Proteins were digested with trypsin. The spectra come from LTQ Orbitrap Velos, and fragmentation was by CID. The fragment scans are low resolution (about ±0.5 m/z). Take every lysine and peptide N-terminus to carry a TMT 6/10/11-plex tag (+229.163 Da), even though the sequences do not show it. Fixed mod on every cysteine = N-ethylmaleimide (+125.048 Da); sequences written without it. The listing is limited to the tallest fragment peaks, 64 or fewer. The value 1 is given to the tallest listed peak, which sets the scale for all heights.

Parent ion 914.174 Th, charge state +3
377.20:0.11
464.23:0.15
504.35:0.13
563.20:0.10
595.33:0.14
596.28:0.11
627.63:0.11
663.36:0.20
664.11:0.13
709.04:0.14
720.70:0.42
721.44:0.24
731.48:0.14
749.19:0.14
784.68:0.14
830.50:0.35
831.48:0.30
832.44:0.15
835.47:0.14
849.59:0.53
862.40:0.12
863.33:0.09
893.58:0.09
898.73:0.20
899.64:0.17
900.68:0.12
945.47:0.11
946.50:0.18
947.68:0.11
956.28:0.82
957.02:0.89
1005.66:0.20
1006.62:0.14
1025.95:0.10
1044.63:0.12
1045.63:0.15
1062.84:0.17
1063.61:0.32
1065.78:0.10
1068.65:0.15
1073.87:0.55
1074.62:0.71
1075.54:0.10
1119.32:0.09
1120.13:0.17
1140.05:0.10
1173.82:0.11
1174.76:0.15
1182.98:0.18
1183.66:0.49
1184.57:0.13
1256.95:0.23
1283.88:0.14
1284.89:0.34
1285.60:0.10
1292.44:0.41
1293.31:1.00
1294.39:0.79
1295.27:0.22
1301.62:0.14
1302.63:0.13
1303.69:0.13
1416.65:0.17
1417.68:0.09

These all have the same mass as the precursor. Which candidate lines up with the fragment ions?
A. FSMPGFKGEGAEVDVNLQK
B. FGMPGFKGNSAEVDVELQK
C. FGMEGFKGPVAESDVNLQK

Answer: A
The b and y ion matches total 21 for A, 6 for B and 11 for C.

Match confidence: 99%
Annotation: {"b14++": 956.28, "y16++": 1073.87, "b9++": 720.70, "y5+": 830.50, "b15++": 1005.66, "b13++": 898.73, "y18++ or b18++": 1182.98, "b16++": 1062.84, "b2+": 464.23, "y10+": 1301.62, "b11++": 784.68, "b3+": 595.33, "y4+": 731.48, "b10++ or b5+": 749.19, "y10+ iso1": 1302.63, "y2+": 504.35, "y7+": 1044.63, "b7++": 627.63, "b1+": 377.20, "y8+ or y18-H2O++": 1173.82, "y6+": 945.47, "b17++": 1119.32}